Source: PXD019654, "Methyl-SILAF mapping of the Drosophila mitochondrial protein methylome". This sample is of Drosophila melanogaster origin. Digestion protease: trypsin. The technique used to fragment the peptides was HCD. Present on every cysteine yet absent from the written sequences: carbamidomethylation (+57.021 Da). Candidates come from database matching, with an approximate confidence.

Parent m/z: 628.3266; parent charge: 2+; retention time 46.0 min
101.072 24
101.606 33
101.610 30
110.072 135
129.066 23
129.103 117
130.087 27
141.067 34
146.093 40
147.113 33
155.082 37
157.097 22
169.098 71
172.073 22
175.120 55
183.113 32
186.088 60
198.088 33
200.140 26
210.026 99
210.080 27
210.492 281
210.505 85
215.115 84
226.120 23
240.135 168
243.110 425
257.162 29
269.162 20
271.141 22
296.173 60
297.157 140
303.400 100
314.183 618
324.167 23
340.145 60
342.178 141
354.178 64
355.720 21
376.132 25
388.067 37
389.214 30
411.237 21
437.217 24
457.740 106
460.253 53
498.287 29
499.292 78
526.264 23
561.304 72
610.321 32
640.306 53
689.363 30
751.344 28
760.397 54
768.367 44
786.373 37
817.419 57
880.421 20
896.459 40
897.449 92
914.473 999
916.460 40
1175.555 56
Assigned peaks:
  914.473 y9
  314.183 a5
  243.110 b4
  342.178 b5
  129.103 y1-H2O
  457.740 y9 2+
  897.449 y9-NH3
  215.115 a4
  561.304 y5
  354.178 PGAQ internal
  186.088 b3
  817.419 y8
  760.397 y7
  460.253 y4
  896.459 y9-H2O
  155.082 PG internal
  147.113 y1
  389.214 y3
  689.363 y6
  257.162 y2-H2O
  130.087 y1-NH3
  101.072 Imm-Q
  324.167 b5-H2O
  129.066 GA internal
  526.264 PGAQTA internal
  226.120 PGA internal
  157.097 GV internal
Suggested sequence: GGAGVPGAQTANQK (confidence 99%)
PTMs: none; Chemical formula: C51H86N18O19; Calculated monoisotopic mass: 1254.6317 Da; Matched intensity: 61%; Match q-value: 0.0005; Precursor neutral mass: 1254.639 Da; Residues the ladder does not order: G1-A3, N12-Q13